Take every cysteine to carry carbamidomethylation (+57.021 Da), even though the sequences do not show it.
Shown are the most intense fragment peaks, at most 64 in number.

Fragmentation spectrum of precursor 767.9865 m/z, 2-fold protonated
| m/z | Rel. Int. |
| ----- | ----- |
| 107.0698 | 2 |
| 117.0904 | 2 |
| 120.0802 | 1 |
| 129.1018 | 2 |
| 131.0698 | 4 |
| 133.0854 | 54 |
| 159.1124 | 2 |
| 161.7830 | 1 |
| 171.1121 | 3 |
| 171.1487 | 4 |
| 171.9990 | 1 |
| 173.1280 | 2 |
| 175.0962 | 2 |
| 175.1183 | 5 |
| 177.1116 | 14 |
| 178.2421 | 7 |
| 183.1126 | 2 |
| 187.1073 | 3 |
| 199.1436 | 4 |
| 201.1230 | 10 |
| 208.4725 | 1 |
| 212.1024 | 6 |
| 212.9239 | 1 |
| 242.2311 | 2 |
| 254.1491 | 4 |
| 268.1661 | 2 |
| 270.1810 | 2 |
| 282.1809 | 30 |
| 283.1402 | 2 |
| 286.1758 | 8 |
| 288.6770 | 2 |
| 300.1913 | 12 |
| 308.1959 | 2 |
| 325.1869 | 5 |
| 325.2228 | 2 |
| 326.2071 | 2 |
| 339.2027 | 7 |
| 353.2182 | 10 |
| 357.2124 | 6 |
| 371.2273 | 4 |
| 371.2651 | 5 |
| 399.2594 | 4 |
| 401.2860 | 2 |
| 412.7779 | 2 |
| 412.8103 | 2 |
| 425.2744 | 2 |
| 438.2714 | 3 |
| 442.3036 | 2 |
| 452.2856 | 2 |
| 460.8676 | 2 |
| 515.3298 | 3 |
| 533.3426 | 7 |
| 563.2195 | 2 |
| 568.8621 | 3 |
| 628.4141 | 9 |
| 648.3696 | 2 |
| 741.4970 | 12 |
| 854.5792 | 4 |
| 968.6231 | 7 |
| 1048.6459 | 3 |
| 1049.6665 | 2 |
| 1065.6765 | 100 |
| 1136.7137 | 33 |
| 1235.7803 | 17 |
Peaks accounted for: {"175.1183": "y1", "401.2860": "y3", "515.3298": "y4", "628.4141": "y5", "741.4970": "y6", "854.5792": "y7", "968.6231": "y8", "1065.6765": "y9", "533.3426": "y9^2+", "1136.7137": "y10", "568.8621": "y10^2+", "1235.7803": "y11", "201.1230": "b2", "300.1913": "b3", "399.2594": "b4", "1048.6459": "y9-NH3", "183.1126": "b2-H2O", "282.1809": "b3-H2O", "452.2856": "b5-H2O", "173.1280": "a2", "371.2651": "a4", "159.1124": "int SV-CO", "171.1121": "int VA", "171.1487": "int VV-CO", "187.1073": "int SV", "199.1436": "int VV", "212.1024": "int PN", "268.1661": "int VAP", "270.1810": "int VVA", "283.1402": "int APN", "286.1758": "int SVV", "325.1869": "int PNI", "357.2124": "int SVVA", "438.2714": "int PNII"}
Top hit: LSVVAPNIILNIIR
Chance of being right: 99%
Modifications: none
Formula: C71H127N19O18
Calculated mass: 1533.9606 Da
Mass error: -1.4 ppm
Backbone bonds with an ion: 11 of 13
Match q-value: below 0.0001
Organism: Prevotella intermedia
Measured neutral mass: 1533.958 Da

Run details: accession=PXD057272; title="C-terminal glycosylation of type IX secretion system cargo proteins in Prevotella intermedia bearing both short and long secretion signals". Source species: Prevotella intermedia ATCC 25611 = DSM 20706. Sample details: strain: ATCC 25611; medium: brain-heart infusion and tryptic soy broth with hemin, vitamin K and cysteine; time: 24 h growth. Cleaved with trypsin. The experiment used Orbitrap Fusion Lumos as its mass spectrometer.